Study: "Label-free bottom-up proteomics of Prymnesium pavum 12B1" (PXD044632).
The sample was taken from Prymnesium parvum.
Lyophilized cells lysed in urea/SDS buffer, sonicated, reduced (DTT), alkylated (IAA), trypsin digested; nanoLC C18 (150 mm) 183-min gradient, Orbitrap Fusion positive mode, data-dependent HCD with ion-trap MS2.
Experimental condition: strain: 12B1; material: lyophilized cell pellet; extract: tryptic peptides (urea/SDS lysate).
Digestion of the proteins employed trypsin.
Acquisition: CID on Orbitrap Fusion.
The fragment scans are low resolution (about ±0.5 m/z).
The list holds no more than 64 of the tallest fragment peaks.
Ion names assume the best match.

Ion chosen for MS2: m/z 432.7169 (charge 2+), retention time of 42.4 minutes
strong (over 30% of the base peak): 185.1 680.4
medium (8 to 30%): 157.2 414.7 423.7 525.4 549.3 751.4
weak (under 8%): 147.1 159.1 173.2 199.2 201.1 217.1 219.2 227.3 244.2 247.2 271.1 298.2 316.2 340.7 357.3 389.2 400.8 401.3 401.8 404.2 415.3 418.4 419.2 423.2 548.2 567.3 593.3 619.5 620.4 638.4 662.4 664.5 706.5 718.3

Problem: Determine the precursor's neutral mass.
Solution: Taking the proton mass 1.00728 off the m/z and then multiplying by 2 gives 863.419 Da.

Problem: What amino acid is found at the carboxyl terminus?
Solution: Lysine [K].

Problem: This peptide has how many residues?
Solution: Residue count: 7.

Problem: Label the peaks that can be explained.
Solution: a2 at 157.2, b2 at 185.1, b3 at 316.2, y5 2+ at 340.7, a4 at 401.3, precursor-H2O 2+ at 423.7, y4 at 549.3, y5 at 680.4, y6 at 751.4

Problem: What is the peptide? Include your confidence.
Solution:
  IAMLC(+57.02)EK (probable, 90%)

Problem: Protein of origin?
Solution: Clathrin heavy chain (AB1Y20_005212, A0AB34J4Q6), residues 14 to 20.